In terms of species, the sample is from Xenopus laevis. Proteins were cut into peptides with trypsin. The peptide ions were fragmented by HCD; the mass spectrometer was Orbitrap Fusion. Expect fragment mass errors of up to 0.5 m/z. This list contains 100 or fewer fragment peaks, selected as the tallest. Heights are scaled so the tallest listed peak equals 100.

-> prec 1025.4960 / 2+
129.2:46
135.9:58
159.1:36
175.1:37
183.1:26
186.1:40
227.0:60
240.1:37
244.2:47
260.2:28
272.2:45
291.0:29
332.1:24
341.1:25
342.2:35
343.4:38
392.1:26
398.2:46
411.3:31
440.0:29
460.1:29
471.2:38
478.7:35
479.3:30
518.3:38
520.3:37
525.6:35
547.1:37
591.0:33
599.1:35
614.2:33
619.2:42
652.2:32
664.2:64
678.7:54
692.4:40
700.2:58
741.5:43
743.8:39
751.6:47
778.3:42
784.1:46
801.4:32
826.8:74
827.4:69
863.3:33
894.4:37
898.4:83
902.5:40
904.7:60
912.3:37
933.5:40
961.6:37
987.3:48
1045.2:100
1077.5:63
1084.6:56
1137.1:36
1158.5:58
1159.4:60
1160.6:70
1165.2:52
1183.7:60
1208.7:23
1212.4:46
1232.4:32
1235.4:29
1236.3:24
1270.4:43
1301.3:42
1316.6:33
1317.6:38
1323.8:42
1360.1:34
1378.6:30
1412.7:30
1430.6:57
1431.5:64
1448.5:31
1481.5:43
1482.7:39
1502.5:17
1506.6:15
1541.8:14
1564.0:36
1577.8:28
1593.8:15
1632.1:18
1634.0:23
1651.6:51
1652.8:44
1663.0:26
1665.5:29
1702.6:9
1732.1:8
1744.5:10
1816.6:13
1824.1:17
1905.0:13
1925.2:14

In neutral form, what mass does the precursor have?
From (m/z − 1.00728) × 2 we get 2048.977 Da.

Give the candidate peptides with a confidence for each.
SALQGYNGTIFAYGQTSSGK, probability 0.99

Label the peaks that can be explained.
898.4 y9 | 827.4 y8 | 664.2 y7 | 135.9 Imm-Y | 1158.5 y11 | 1430.6 y14 | 244.2 a3 | 272.2 b3 | 159.1 b2 | 1316.6 y13 | 479.3 y5 | 1412.7 y14-H2O | 291.0 y3 | 1593.8 y15

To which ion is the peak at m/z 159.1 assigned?
That peak, m/z 159.1, is b2: the first 2 residues (SA), charge 1+.

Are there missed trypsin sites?
No missed sites.

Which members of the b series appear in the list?
b2 and b3.

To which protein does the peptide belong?
Centromere-associated protein E (cenpe.L, A0A1L8HV01), residues 71 to 90; the same sequence is also encoded elsewhere (other genes: 3).